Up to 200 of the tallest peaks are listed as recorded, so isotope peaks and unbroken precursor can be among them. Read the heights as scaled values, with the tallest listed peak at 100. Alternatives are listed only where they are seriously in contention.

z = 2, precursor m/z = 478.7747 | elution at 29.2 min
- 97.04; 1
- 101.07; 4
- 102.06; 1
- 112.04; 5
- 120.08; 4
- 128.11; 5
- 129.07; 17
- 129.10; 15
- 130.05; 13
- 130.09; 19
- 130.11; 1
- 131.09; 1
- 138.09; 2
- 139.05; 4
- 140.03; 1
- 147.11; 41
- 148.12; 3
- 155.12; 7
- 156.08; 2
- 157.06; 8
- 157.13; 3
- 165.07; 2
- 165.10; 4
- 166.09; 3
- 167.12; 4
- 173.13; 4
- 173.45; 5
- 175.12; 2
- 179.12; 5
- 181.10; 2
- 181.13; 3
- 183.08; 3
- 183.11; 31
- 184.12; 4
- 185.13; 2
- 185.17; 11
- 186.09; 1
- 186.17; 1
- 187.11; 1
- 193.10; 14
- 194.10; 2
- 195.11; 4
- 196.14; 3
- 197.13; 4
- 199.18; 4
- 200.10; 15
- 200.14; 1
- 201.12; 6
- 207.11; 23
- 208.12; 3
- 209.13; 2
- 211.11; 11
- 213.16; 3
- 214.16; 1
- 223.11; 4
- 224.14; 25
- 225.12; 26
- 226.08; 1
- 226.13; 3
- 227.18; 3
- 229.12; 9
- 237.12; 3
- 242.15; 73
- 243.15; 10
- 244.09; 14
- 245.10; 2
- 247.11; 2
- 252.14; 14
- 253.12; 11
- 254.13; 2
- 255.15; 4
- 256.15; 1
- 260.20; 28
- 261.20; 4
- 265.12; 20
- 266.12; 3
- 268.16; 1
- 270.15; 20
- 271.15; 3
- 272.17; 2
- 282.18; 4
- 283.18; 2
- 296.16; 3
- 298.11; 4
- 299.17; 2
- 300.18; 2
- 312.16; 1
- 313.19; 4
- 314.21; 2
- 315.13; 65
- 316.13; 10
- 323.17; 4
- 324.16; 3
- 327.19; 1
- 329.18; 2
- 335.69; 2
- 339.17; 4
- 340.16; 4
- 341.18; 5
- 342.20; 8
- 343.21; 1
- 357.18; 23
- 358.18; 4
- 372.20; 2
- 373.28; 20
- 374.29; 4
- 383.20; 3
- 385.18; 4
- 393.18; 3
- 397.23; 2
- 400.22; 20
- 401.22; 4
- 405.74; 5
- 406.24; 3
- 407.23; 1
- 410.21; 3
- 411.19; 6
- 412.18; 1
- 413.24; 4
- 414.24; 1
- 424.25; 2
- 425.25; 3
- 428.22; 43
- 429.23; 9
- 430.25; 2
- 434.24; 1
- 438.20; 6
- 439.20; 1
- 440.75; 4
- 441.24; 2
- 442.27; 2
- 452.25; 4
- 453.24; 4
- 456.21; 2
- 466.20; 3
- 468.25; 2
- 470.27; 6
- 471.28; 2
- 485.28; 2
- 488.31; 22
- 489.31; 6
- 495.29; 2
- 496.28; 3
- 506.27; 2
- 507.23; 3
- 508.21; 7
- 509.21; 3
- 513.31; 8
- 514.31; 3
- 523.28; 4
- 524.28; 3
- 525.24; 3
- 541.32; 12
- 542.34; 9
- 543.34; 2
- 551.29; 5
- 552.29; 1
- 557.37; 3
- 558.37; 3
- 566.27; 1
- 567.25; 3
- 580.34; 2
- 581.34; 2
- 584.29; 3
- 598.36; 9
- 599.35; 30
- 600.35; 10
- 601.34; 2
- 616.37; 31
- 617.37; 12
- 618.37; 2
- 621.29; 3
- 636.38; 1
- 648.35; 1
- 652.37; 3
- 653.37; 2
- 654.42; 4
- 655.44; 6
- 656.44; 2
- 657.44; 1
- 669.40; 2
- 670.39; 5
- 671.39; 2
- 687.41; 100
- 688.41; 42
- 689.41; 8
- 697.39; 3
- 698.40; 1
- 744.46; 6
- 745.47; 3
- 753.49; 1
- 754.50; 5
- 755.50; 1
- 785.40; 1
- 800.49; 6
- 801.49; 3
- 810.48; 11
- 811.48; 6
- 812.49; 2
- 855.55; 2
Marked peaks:
- Q immonium, 101.07
- a1, 129.07
- y1-H2O, 129.10
- y1-NH3, 130.09
- y1-H2O 13C, 130.11
- y1-NH3 13C, 131.09
- y1, 147.11
- y1 13C, 148.12
- b1, 157.06
- int LA-CO, 157.13
- int LA, 185.13
- int LI-CO, 199.18
- int AQ, 200.10
- int DL-CO, 201.12
- int LI, 227.18
- int DL, 229.12
- a2, 242.15
- a2 13C, 243.15
- int QD, 244.09
- int QD 13C, 245.10
- b2-H2O, 252.14
- b2-NH3, 253.12
- y2, 260.20
- y2 13C, 261.20
- b2, 270.15
- b2 13C, 271.15
- a3, 313.19
- int AQD, 315.13
- int AQD 13C, 316.13
- b3-H2O, 323.17
- y6-NH3++, 335.69
- b3, 341.18
- int DLI, 342.20
- int DLI 13C, 343.21
- int QDL, 357.18
- int QDL 13C, 358.18
- y3, 373.28
- y3 13C, 374.29
- int LAQD, 428.22
- y4, 488.31
- y4 13C, 489.31
- y5-H2O, 598.36
- y5-NH3, 599.35
- y5-NH3 13C, 600.35
- y5, 616.37
- y5 13C, 617.37
- y6-H2O, 669.40
- y6, 687.41
- y6 13C, 688.41
- y6 13C2, 689.41
- y7, 800.49
- y7 13C, 801.49
Proposed peptides:
- [+42.0106]-NLAQDLIK (80%)
Observed mass: 955.535 Da

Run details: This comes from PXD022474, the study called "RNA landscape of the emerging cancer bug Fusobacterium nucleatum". Sample origin: Fusobacterium nucleatum subsp. nucleatum ATCC 23726. The sample: strain: ATCC 23726. The proteins underwent trypsin digestion. Run on Orbitrap Fusion, fragmented with HCD.